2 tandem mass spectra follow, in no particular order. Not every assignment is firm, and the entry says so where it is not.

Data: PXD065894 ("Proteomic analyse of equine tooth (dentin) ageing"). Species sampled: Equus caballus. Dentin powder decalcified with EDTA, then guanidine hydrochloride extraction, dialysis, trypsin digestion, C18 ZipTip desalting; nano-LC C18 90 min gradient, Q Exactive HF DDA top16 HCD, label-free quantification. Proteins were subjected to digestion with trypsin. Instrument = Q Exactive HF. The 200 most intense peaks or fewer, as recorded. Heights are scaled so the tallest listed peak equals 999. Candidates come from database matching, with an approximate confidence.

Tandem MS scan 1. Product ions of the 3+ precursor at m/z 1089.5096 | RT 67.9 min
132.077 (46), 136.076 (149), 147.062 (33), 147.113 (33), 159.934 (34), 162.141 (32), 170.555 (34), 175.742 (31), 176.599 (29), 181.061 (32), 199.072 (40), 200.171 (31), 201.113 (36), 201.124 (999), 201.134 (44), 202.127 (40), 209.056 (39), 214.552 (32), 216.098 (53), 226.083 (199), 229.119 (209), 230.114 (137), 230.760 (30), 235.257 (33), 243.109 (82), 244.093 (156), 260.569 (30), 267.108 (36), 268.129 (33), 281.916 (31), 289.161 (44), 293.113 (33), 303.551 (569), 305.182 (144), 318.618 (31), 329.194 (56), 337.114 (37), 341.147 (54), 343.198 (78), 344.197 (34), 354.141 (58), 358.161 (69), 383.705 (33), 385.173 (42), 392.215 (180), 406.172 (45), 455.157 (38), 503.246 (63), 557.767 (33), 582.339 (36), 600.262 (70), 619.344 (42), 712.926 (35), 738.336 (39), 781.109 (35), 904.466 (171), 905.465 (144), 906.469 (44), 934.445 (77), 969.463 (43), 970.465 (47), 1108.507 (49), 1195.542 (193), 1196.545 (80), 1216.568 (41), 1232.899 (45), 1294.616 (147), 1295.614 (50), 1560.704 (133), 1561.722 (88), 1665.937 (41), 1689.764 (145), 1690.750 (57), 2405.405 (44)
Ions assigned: y1 = 147.113, y3 = 305.182, y4 = 392.215, y6 = 619.344, y9 = 934.445, y11 = 1108.507, y12 = 1195.542, y13 = 1294.616, y15 = 1560.704, y16 = 1689.764, b2 = 229.119, b3 = 358.161, b5 = 600.262, y5-NH3 = 503.246, a2 = 201.124, internal QS = 216.098, internal EN-H2O = 226.083, internal TQ = 230.114, internal NQ = 243.109, internal EN = 244.093, internal EH = 267.108, internal YE = 293.113, internal TQI = 343.198, internal NQY = 406.172, Imm-Y = 136.076, a2 iso1 = 202.127, y12 iso1 = 1196.545, y13 iso1 = 1295.614
Leading candidate: DIENQYETQITQIEHEVSSSGQ(+0.98)EVQSSAK picked at isotope +1 - 0.90
Monoisotopic mass: 3264.4906 Da | Backbone bonds with an ion: 13 of 28 | Organism: Homo sapiens | Precursor neutral mass: 3265.507 Da (M+1 peak)

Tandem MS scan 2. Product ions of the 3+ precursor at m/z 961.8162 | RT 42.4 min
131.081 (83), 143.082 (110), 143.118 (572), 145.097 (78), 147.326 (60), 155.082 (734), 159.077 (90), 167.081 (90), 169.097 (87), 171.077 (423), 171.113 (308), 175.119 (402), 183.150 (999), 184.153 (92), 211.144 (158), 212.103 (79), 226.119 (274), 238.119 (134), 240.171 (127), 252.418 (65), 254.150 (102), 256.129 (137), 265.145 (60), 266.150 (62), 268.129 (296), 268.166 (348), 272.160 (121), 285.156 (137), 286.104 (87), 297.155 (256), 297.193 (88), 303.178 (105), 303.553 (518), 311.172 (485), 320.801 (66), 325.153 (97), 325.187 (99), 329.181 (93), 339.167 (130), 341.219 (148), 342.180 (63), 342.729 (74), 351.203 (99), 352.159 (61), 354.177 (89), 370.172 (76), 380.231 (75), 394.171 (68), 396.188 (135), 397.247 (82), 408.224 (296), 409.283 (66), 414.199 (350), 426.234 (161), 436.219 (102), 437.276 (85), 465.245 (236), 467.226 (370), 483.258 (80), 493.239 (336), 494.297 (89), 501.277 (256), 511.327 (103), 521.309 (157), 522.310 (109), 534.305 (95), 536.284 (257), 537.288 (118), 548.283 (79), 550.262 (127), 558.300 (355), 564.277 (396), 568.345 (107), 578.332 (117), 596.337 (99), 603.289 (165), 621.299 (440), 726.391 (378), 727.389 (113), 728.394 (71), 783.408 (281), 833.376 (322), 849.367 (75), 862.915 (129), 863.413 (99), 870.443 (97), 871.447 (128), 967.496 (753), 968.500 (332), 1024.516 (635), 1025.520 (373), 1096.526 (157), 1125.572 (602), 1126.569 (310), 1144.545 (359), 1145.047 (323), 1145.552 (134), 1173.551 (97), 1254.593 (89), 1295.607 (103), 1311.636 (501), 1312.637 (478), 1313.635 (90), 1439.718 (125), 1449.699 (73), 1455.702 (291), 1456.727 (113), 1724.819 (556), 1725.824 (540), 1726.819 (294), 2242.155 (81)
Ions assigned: y1 = 175.119, y3 = 303.178, y5 = 501.277, y6 = 558.300, y8 = 726.391, y9 = 783.408, y10 = 870.443, y11 = 967.496, y12 = 1024.516, y13 = 1125.572, y14 = 1254.593, y15 = 1311.636, y16 = 1439.718, y19 = 1724.819, y19(2+) = 862.915, y26(2+) = 1144.545, b2 = 171.113, b3 = 272.160, b4 = 329.181, b5 = 426.234, b7 = 596.337, b3-H2O = 254.150, b4-H2O = 311.172, b5-H2O = 408.224, b6-H2O = 521.309, b7-H2O = 578.332, a2 = 143.118, a7 = 568.345, internal TG-CO = 131.081, internal P(+15.99)G-CO = 143.082, internal GP = 155.082, internal TG = 159.077, internal PA = 169.097, internal P(+15.99)G = 171.077, internal PI-CO = 183.150, internal PI = 211.144, internal GPA = 226.119, internal TGP-H2O = 238.119, internal TGP = 256.129, internal GPP(+15.99) = 268.129, internal GPI = 268.166, internal P(+15.99)GD = 286.104, internal PAGA = 297.155, internal GPP(+15.99)G = 325.153, internal GPIG = 325.187, internal P(+15.99)GPA = 339.167, internal P(+15.99)GPAG = 396.188, internal P(+15.99)GDK = 414.199, internal PP(+15.99)GPA = 436.219, internal P(+15.99)GPAGA = 467.226, internal PP(+15.99)GPAG = 493.239, internal PI-CO iso1 = 184.153, b6-H2O iso1 = 522.310, y8 iso1 = 727.389, y8 iso2 = 728.394, y19(2+) iso1 = 863.413, y11 iso1 = 968.500, y12 iso1 = 1025.520, y13 iso1 = 1126.569, y26(2+) iso1 = 1145.047, y26(2+) iso2 = 1145.552, y15 iso1 = 1312.637, y15 iso2 = 1313.635, y19 iso1 = 1725.824, y19 iso2 = 1726.819
Leading candidate: GLTGPIGPP(+15.99)GPAGAP(+15.99)GDKGETGPSGPAGPTGAR - 0.65; else anything else - 0.35
Precursor neutral mass: 2882.427 Da